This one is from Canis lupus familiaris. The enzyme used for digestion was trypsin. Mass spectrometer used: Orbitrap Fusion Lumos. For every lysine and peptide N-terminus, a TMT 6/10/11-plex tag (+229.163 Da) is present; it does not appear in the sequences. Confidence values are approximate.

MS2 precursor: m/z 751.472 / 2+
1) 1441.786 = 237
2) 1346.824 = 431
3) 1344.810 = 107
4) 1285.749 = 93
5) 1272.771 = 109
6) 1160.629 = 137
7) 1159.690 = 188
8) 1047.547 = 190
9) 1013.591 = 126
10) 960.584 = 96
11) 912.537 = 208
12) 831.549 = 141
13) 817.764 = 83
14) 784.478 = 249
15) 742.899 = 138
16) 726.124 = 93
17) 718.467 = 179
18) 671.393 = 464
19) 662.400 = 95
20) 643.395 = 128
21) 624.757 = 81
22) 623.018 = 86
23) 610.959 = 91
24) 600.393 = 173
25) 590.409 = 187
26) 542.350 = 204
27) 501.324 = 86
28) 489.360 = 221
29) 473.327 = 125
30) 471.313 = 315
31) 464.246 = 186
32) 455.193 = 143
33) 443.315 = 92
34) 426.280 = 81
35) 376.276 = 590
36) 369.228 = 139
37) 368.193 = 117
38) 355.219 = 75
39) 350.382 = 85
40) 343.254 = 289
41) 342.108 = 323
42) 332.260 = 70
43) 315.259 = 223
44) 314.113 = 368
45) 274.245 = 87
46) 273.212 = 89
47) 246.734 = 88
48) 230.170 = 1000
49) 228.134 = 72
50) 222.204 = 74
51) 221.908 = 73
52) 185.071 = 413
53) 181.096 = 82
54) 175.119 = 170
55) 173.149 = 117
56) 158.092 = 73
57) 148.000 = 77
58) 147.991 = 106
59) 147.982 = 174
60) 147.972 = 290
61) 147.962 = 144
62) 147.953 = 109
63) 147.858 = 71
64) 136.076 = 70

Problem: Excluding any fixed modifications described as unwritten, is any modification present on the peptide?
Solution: Nope.

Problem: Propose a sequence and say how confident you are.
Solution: {"LAGAELQTLK": "99%"}

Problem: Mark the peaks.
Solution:
  230.17 whole tag
  315.26 a1
  343.25 b1
  376.28 y1
  443.32 a3
  471.31 b3
  489.36 y2
  542.35 b4
  590.41 y3
  643.40 a5
  671.39 b5
  718.47 y4
  784.48 b6
  831.55 y5
  912.54 b7
  1013.59 b8
  1159.69 y9

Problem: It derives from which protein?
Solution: Sulfhydryl oxidase (QSOX2, A0A8I3MTL0), residues 347 to 356.